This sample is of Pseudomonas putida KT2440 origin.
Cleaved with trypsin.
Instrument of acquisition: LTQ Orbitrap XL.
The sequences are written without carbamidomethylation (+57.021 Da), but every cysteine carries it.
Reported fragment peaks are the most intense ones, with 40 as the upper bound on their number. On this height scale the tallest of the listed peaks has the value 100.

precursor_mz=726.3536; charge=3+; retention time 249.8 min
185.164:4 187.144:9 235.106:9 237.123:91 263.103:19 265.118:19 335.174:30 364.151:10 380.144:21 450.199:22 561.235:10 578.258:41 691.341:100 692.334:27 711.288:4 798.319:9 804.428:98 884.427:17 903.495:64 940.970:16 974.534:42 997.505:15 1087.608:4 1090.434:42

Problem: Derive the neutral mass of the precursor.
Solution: It comes to 2176.039 Da, via (m/z − 1.00728) × 3.

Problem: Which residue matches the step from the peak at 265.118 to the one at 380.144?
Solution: The separation is 115.026, consistent with aspartate (D) at residue mass 115.027.

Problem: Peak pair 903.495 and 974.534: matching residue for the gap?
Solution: Subtraction gives 71.039, which matches the residue mass of alanine (A) (71.037).

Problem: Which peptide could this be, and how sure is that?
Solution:
1) TYDPTYGYELAVIIQDGMK (99%)

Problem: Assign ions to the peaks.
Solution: [(237.123, "a2"), (265.118, "b2"), (335.174, "y3"), (380.144, "b3"), (450.199, "y4"), (561.235, "y5-NH3"), (578.258, "y5"), (691.341, "y6"), (804.428, "y7"), (903.495, "y8"), (974.534, "y9"), (1087.608, "y10"), (1090.434, "b9")]

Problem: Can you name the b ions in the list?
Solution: b2, b3 and b9.

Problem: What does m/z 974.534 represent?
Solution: The peak at m/z 974.534 is y9: the last 9 residues (AVIIQDGMK), charge 1+.

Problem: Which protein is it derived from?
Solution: Pyruvate dehydrogenase E1 component (aceE, Q88QZ5), residues 650 to 668.

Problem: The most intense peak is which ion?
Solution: Ion: y6. m/z: 691.341. Corresponds to the last 6 residues (IQDGMK), charge 1+.